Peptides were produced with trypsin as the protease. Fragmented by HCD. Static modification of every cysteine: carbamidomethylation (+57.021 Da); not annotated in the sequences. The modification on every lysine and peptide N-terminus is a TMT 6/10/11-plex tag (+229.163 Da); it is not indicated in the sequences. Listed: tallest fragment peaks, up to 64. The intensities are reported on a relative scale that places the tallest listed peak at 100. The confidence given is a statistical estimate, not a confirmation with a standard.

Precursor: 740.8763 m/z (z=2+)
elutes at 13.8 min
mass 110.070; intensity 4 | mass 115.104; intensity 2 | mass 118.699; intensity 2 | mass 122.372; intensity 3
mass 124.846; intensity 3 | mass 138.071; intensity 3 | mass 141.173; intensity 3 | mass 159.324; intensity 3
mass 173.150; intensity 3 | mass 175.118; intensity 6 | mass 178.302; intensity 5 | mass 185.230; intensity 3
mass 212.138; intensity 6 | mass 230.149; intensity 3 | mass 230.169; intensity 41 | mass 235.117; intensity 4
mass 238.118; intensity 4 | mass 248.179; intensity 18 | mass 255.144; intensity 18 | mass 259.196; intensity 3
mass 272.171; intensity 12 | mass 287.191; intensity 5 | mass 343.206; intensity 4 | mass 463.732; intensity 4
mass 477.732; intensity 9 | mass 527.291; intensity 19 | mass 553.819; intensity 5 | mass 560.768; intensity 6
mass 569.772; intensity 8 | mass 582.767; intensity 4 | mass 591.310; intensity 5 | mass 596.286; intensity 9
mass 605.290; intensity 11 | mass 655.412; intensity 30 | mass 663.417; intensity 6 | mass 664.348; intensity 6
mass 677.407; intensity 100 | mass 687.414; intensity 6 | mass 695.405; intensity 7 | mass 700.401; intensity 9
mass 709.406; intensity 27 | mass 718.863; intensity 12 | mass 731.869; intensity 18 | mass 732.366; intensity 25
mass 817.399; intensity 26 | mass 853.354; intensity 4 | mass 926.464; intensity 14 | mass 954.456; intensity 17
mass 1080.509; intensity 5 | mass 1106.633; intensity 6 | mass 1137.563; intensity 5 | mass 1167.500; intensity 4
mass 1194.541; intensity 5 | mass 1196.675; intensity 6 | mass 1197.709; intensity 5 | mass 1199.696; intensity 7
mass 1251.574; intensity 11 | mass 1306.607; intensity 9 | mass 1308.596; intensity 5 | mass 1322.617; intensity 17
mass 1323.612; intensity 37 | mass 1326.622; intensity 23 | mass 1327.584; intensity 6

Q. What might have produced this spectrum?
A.
1. GGGSGGTNHPSAPR [0.99]

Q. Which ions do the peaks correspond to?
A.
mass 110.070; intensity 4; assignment imm. H | mass 115.104; intensity 2; assignment ? | mass 118.699; intensity 2; assignment ? | mass 122.372; intensity 3; assignment ?
mass 124.846; intensity 3; assignment ? | mass 138.071; intensity 3; assignment ? | mass 141.173; intensity 3; assignment ? | mass 159.324; intensity 3; assignment ?
mass 173.150; intensity 3; assignment ? | mass 175.118; intensity 6; assignment y1+ | mass 178.302; intensity 5; assignment ? | mass 185.230; intensity 3; assignment ?
mass 212.138; intensity 6; assignment ? | mass 230.149; intensity 3; assignment ? | mass 230.169; intensity 41; assignment whole tag | mass 235.117; intensity 4; assignment ?
mass 238.118; intensity 4; assignment ? | mass 248.179; intensity 18; assignment ? | mass 255.144; intensity 18; assignment y2-NH3+ | mass 259.196; intensity 3; assignment a1+
mass 272.171; intensity 12; assignment y2+ | mass 287.191; intensity 5; assignment b1+ | mass 343.206; intensity 4; assignment y3+ | mass 463.732; intensity 4; assignment ?
mass 477.732; intensity 9; assignment b9++ | mass 527.291; intensity 19; assignment y5+ | mass 553.819; intensity 5; assignment ? | mass 560.768; intensity 6; assignment b11-H2O++
mass 569.772; intensity 8; assignment b11++ | mass 582.767; intensity 4; assignment ? | mass 591.310; intensity 5; assignment ? | mass 596.286; intensity 9; assignment b12-H2O++
mass 605.290; intensity 11; assignment b12++ | mass 655.412; intensity 30; assignment ? | mass 663.417; intensity 6; assignment ? | mass 664.348; intensity 6; assignment y6+
mass 677.407; intensity 100; assignment ? | mass 687.414; intensity 6; assignment ? | mass 695.405; intensity 7; assignment ? | mass 700.401; intensity 9; assignment ?
mass 709.406; intensity 27; assignment ? | mass 718.863; intensity 12; assignment ? | mass 731.869; intensity 18; assignment p-H2O++ | mass 732.366; intensity 25; assignment p-NH3++
mass 817.399; intensity 26; assignment b8+ | mass 853.354; intensity 4; assignment ? | mass 926.464; intensity 14; assignment a9+ | mass 954.456; intensity 17; assignment b9+
mass 1080.509; intensity 5; assignment y11+ | mass 1106.633; intensity 6; assignment ? | mass 1137.563; intensity 5; assignment ? | mass 1167.500; intensity 4; assignment ?
mass 1194.541; intensity 5; assignment y13+ | mass 1196.675; intensity 6; assignment ? | mass 1197.709; intensity 5; assignment ? | mass 1199.696; intensity 7; assignment ?
mass 1251.574; intensity 11; assignment ? | mass 1306.607; intensity 9; assignment ? | mass 1308.596; intensity 5; assignment ? | mass 1322.617; intensity 17; assignment ?
mass 1323.612; intensity 37; assignment ? | mass 1326.622; intensity 23; assignment ? | mass 1327.584; intensity 6; assignment ?

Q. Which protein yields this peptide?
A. Protein PRRC2A (Prrc2a, Q7TSC1, Mus musculus), residues 1065 to 1078.